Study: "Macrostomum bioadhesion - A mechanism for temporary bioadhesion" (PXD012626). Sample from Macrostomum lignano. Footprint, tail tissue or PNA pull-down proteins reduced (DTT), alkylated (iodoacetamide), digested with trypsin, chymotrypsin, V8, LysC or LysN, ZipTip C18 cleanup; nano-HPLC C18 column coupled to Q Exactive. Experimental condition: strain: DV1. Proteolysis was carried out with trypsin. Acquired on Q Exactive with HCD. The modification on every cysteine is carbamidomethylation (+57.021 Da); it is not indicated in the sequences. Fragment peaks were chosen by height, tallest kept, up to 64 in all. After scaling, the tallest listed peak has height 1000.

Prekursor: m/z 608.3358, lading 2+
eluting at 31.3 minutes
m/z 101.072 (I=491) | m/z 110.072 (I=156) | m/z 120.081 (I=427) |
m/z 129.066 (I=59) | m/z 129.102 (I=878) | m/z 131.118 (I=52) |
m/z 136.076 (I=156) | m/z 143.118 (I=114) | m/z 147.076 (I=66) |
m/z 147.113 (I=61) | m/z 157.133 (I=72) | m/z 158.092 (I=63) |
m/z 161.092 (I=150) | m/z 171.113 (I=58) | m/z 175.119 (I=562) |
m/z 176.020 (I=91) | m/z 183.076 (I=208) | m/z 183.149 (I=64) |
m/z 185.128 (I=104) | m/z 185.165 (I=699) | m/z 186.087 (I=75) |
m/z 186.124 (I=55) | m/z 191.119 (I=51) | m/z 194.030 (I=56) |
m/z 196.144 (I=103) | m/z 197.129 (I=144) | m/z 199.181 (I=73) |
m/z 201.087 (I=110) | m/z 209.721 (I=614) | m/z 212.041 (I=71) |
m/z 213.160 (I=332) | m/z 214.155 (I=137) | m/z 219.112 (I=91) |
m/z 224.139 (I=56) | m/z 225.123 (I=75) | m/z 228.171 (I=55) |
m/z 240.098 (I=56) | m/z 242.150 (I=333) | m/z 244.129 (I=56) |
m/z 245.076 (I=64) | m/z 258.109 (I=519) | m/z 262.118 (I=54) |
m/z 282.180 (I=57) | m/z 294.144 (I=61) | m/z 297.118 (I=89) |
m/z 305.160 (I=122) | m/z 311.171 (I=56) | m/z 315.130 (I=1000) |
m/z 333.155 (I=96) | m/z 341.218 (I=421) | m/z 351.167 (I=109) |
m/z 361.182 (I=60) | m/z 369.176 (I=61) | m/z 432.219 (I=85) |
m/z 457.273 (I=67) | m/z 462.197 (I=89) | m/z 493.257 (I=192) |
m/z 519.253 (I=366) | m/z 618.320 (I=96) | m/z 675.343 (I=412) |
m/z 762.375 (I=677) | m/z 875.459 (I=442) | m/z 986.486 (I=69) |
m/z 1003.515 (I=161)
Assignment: VLQLSGVSAADR
Est. probability: 0.99
Alternatives: -
Molecular formula: C51H90N16O18
Theoretical neutral mass: 1214.6619 Da
Mass error: -4.0 ppm
Intensity explained: 46%
Measured neutral mass: 1214.657 Da
Interpreted peaks: 185.17 [a2], 762.38 [y8], 175.12 [y1], 258.11 [internal-AAD], 101.07 [Imm-Q], 875.46 [y9], 341.22 [b3], 675.34 [y7], 519.25 [y5], 213.16 [b2], 493.26 [y10-H2O 2+], 1003.52 [y10], 618.32 [y6], 432.22 [y4], 986.49 [y10-NH3], 158.09 [y1-NH3], 361.18 [y3], 244.13 [internal-SGV]